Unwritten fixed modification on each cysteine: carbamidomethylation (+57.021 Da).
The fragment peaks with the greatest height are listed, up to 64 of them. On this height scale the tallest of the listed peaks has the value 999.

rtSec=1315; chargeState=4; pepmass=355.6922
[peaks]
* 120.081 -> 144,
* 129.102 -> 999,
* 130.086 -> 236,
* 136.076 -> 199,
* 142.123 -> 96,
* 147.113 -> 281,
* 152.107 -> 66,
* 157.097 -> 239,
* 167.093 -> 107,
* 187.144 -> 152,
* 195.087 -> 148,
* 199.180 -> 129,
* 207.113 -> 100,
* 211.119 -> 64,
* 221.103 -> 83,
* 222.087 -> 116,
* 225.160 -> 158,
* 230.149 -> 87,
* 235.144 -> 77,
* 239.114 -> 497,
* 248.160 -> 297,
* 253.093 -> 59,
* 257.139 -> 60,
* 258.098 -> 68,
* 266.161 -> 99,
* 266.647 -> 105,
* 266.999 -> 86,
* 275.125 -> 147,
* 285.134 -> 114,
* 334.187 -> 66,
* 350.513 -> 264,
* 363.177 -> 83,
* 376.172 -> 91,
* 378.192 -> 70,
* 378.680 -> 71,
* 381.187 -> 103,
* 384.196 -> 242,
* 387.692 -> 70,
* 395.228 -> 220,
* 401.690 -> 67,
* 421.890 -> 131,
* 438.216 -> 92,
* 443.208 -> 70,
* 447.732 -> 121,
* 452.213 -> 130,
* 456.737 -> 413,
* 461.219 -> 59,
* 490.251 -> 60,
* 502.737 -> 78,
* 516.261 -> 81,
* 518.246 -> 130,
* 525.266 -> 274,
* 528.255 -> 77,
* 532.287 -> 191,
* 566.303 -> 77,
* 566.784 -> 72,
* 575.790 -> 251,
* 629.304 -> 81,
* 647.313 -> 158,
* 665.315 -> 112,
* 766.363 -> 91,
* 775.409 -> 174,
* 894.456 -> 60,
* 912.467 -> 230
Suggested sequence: (carb)-LLTHHKDHFTK (confidence 99%)
Elemental formula: C64H98N20O17; Calculated mass: 1418.7419 Da; Mass error: -1.5 ppm; Share of listed intensity explained: 72%; Bond coverage: 10 of 10; Protein match: T-complex protein 1 subunit beta (CCT2, P78371); Species: Homo sapiens; Order not shown by the fragments: none
Ion assignments: y(1) +K = 147.113; y(2) +T = 248.160; y(3) +F = 395.228; y(4) +H = 532.287; y(4) 2+ = 266.647; y(5) +D = 647.313; y(6) +K = 775.409; y(7) +H = 912.467; y(7) 2+ = 456.737; y(8) 2+ +H = 525.266; y(8) 3+ = 350.513; y(9) 2+ +T = 575.790; y(9) 3+ = 384.196; y(10) 3+ +L = 421.890; b(1) +(carb)-L = 157.097; y(1)-NH3 = 130.086; y(2)-H2O = 230.149; y(5)-H2O = 629.304; y(7)-H2O = 894.456; y(7)-H2O 2+ = 447.732; y(8)-H2O 2+ = 516.261; y(9)-H2O 2+ = 566.784; a(1) = 129.102; internal TH-CO = 211.119; internal TH-H2O = 221.103; internal TH = 239.114; internal DH = 253.093; internal HF-CO = 257.139; internal HK = 266.161; internal HH = 275.125; internal HF = 285.134; internal THH = 376.172; internal HKD = 381.187; internal HHKD = 518.246; internal KDHF = 528.255; immonium F = 120.081

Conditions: The sample was sourced from Homo sapiens. The peptides come from proteins digested with trypsin. Note that fragmentation was by HCD.